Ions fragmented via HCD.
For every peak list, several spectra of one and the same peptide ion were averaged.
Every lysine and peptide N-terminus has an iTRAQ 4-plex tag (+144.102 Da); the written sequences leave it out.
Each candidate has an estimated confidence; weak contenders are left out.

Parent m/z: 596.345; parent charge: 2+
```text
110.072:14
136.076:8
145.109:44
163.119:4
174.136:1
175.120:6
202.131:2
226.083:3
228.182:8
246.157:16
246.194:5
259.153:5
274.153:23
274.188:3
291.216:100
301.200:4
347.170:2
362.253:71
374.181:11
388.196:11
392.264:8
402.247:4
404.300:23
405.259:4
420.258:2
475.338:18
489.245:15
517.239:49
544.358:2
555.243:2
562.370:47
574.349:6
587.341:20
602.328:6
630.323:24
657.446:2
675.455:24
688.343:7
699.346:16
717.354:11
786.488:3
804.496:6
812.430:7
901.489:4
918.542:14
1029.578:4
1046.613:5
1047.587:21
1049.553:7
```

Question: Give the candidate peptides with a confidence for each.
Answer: ENELSIAK
Confidence: high, 99%

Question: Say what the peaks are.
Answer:
* 145.109 = whole tag
* 246.157 = a1+
* 274.153 = b1+
* 274.188 = y1-NH3+
* 291.216 = y1+
* 362.253 = y2+
* 388.196 = b2+
* 475.338 = y3+
* 489.245 = a3+
* 517.239 = b3+
* 544.358 = y4-H2O+
* 562.370 = y4+
* 587.341 = prec-H2O++
* 602.328 = a4+
* 630.323 = b4+
* 657.446 = y5-H2O+
* 675.455 = y5+
* 699.346 = b5-H2O+
* 717.354 = b5+
* 786.488 = y6-H2O+
* 804.496 = y6+
* 812.430 = b6-H2O+
* 918.542 = y7+

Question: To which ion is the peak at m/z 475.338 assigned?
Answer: m/z 475.338 is identified as y3+, representing the last 3 residues (IAK), charge 1+.